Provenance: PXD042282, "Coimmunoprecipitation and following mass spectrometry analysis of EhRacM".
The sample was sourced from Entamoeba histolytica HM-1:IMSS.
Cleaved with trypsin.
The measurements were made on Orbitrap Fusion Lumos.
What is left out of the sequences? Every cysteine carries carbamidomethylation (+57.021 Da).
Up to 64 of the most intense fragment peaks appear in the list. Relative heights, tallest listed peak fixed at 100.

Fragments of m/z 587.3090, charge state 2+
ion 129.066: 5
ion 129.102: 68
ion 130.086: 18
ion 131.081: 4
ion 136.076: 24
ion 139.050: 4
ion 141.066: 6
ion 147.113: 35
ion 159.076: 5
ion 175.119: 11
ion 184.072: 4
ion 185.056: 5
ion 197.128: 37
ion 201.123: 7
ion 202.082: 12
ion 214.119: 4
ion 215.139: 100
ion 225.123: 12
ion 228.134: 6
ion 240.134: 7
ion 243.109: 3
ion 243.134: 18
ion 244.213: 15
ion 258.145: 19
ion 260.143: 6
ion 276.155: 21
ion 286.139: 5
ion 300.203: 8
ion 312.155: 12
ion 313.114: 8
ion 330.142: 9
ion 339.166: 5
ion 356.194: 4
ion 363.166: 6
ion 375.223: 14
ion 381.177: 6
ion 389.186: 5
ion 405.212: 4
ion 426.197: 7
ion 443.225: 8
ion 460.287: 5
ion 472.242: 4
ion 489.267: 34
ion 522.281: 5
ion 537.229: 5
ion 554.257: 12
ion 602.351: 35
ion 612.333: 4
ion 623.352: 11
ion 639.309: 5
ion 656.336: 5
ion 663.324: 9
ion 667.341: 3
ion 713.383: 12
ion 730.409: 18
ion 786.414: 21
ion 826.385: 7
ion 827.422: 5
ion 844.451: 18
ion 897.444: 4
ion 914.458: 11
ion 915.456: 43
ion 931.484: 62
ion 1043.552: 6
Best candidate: ELSNQLNVEK 99%
Mods: none
Molecular formula: C49H84N14O19
Stretches of unproven order: E1-L2
Labelled peaks:
- y1-H2O, 129.10
- y1-NH3, 130.09
- y1, 147.11
- internal SN-H2O, 184.07
- internal LS, 201.12
- internal SN, 202.08
- internal NV, 214.12
- a2, 215.14
- b2-H2O, 225.12
- internal LN, 228.13
- internal NQ, 243.11
- b2, 243.13
- y2-H2O, 258.15
- y2, 276.16
- b3-H2O, 312.16
- internal SNQ, 330.14
- internal NQL, 356.19
- y3, 375.22
- b4-H2O, 426.20
- internal LSNQ, 443.23
- y4-NH3, 472.24
- y4, 489.27
- b5-H2O, 554.26
- y5, 602.35
- b6-H2O, 667.34
- y6-NH3, 713.38
- y6, 730.41
- y7-NH3, 827.42
- y7, 844.45
- y8-NH3, 914.46
- y8, 931.48